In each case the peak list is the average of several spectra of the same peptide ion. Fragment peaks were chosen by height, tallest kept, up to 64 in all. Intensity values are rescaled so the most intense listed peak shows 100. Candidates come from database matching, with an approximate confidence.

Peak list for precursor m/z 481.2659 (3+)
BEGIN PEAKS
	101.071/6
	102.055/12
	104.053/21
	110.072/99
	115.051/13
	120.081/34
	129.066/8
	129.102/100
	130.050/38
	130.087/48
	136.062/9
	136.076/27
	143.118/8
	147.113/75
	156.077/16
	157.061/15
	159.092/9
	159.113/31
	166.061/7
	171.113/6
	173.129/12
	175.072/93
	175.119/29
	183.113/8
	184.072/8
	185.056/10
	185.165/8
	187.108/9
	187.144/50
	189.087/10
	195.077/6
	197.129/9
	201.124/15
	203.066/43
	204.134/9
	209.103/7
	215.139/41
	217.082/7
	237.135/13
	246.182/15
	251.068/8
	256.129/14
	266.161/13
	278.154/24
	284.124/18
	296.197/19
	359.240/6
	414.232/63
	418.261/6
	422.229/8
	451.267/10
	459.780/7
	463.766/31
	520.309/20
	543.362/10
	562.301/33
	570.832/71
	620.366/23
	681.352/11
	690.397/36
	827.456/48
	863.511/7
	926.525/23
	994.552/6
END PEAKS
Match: DSVTLVHKGNIMK
Confidence: 0.99
PTMs: none; Formula: C62H108N18O19S; Calculated monoisotopic mass: 1440.7759 Da; Explained intensity: 73%; Backbone bonds with an ion: 9 of 12; Residues the ladder does not order: D1-S2, G9-I11
Ion assignments: 104.053 is immonium M; 110.072 is immonium H; 129.102 is y1-H2O; 130.087 is y1-NH3; 147.113 is y1; 159.113 is int(SV-CO); 173.129 is int(VT-CO); 175.072 is a2; 183.113 is int(VT-H2O); 185.056 is b2-H2O; 187.108 is int(SV); 187.144 is int(TL-CO); 197.129 is int(TL-H2O); 201.124 is int(VT); 203.066 is b2; 215.139 is int(TL); 237.135 is int(VH); 266.161 is int(HK); 278.154 is y2; 284.124 is b3-H2O; 414.232 is y7++; 451.267 is int(TLVH); 463.766 is y8++; 520.309 is y9++; 562.301 is y5; 570.832 is y10++; 620.366 is y11++; 690.397 is y6; 827.456 is y7; 926.525 is y8

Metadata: Organism(s): Escherichia coli. Fragmentation mode: HCD.